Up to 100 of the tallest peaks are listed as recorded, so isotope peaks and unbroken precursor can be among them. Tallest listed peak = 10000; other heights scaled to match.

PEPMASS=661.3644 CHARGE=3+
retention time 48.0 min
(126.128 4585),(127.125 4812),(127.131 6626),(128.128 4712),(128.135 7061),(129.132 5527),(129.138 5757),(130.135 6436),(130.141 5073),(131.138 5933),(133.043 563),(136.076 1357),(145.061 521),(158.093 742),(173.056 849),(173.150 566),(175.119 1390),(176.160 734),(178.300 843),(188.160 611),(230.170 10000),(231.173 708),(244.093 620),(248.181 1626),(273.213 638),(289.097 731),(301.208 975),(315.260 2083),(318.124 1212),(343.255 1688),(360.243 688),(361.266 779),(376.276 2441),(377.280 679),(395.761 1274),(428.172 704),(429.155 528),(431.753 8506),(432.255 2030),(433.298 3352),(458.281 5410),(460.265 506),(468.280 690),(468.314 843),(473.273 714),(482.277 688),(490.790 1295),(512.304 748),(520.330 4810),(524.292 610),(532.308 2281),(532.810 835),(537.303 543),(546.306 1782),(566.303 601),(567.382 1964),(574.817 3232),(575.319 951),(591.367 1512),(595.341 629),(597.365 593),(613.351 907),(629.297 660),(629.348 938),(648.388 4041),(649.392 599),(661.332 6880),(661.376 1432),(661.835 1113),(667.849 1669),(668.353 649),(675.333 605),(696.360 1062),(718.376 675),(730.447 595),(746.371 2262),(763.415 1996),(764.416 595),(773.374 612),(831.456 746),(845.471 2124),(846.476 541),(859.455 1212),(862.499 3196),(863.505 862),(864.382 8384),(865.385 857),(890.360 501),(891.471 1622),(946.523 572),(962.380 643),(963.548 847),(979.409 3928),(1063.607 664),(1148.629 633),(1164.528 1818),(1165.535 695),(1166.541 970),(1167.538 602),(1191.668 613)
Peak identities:
  230.170 tag ion
  431.753 b5^2
  128.135 tag reporter
  127.131 tag reporter
  130.135 tag reporter
  131.138 tag reporter
  129.138 tag reporter
  129.132 tag reporter
  130.141 tag reporter
  127.125 tag reporter
  520.330 y3
  128.128 tag reporter
  126.128 tag reporter
  648.388 y5
  433.298 y2
  574.817 b8^2
  862.499 b5
  376.276 y1
  845.471 b5-NH3
  432.255 b5^2 isotope
  763.415 y6
  567.382 b3-NH3
  546.306 b7^2
  667.849 b10^2
  891.471 y8
  591.367 y4
  136.076 imm. Y
  696.360 b11^2
  575.319 b8^2 isotope
  863.505 b5 isotope
  173.056 internal-DG
  963.548 b6
  468.314 b2-NH3
  473.273 b6-H2O^2
  231.173 tag ion isotope
  482.277 b6^2
  377.280 y1 isotope
  668.353 b10^2 isotope
  1148.629 b8
  244.093 internal-GAD
  566.303 b8-NH3^2
  649.392 y5 isotope
  730.447 b4-NH3
  764.416 y6 isotope
  946.523 b6-NH3
  537.303 b7-H2O^2
  846.476 b5-NH3 isotope
  145.061 internal-SG
Sequences that fit:
- [+229.1629]-RVVYDTQGADGASGK[+229.1629] | 99%
Formula: C79[13C]8H142N22[15N]2O28
Calculated mass: 1981.0634 Da
Share of listed intensity explained: 65%
Cleavages seen: 10 of 14
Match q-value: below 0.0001

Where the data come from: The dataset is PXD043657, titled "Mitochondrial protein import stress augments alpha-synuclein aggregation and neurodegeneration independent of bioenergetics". The sample analysed here came from Mus musculus. Experimental condition: material: spinal cord, Triton X-100 insoluble fraction; extract: 0.5% Triton X-100 insoluble fraction. Enzyme used for proteolysis: trypsin. Mass spectrometer used: Orbitrap Fusion Lumos.